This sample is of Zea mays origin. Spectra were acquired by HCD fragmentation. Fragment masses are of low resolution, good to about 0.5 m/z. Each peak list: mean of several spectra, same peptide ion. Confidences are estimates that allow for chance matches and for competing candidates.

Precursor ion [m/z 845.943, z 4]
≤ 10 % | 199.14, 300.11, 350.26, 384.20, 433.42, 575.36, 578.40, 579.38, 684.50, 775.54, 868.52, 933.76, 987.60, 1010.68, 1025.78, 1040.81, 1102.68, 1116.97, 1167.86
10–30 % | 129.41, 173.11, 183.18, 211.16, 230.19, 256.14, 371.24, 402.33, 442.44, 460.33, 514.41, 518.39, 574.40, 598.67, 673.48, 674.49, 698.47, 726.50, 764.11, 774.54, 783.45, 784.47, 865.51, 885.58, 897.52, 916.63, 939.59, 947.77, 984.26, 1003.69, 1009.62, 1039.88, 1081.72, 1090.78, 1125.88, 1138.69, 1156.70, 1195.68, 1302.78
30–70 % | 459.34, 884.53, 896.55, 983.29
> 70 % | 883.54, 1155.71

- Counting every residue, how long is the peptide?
  Its length is 32 residues.

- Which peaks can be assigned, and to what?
  459.34 is y5; 896.55 is b8; 983.29 is b18++; 1039.88 is b19++; 574.40 is y6; 774.54 is y8; 673.48 is y7; 897.52 is b8 iso1; 783.45 is b7; 1195.68 is b11; 1009.62 is b9; 402.33 is y4; 947.77 is b17++; 726.50 is b6; 460.33 is y5 iso1; 1138.69 is b10; 230.19 is y5++; 698.47 is a6; 598.67 is b11++; 1125.88 is b21++; 1010.68 is b9 iso1; 350.26 is b3; 775.54 is y8 iso1; 575.36 is y6 iso1; 868.52 is a8

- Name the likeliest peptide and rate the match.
  VIHDNFGIIEGLM(ox)TTVHAITATQKTVDGPSAK (99%)